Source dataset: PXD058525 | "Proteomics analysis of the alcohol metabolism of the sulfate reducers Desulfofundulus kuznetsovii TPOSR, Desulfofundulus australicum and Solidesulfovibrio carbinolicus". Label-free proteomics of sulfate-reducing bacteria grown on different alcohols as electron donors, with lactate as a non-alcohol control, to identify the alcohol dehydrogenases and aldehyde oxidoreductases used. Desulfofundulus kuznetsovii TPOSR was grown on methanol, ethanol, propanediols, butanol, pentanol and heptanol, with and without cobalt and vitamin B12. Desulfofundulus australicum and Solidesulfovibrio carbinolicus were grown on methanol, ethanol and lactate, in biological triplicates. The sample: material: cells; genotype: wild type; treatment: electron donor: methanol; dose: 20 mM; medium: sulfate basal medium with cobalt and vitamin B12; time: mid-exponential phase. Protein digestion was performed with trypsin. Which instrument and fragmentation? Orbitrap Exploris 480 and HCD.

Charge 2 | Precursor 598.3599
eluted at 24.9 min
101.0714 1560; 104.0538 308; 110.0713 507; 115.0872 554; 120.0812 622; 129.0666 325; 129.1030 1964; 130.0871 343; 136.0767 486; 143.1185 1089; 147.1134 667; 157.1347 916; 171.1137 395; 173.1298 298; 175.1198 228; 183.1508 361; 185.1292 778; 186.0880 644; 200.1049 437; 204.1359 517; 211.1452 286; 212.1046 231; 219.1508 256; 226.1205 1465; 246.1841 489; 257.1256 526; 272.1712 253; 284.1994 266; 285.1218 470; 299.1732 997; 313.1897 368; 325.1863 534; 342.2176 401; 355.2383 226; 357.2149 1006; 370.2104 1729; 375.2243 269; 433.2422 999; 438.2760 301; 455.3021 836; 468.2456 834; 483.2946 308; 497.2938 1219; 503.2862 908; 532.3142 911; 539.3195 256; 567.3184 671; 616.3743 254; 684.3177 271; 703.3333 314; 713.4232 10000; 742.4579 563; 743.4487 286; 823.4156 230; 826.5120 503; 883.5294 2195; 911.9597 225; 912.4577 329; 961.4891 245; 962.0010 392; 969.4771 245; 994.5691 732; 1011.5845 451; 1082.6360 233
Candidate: LAQGIPLGAEVK [99%]
Modifications: none; Molecular formula: C54H94N14O16; Monoisotopic mass: 1194.6972 Da; Precursor error: +6.7 ppm; Explained intensity: 73%; Backbone bonds with an ion: 10 of 11; Protein: Recombination protein RecR (recR, A0A4P6HL30)
Matched peaks: y7 = 713.4232, y9 = 883.5294, y1-H2O = 129.1030, b4 = 370.2104, imm. Q = 101.0714, y10-H2O 2+ = 497.2938, internal GI-CO = 143.1185, y7 2+ = 357.2149, internal QGI = 299.1732, a2 = 157.1347, y5 = 503.2862, a5 = 455.3021, internal PLGAE = 468.2456, b2 = 185.1292, y10-NH3 = 994.5691, internal PLGAEV = 567.3184, y1 = 147.1134, internal QG = 186.0880, internal AQG = 257.1256, y8 = 826.5120, y2 = 246.1841, y10 = 1011.5845, internal AQ = 200.1049, a4 = 342.2176, internal GI = 171.1137, b3 = 313.1897, internal IP-CO = 183.1508, y1-NH3 = 130.0871, internal GA = 129.0666, b5 = 483.2946, internal IP = 211.1452, y3 = 375.2243, y6 = 616.3743, y11 = 1082.6360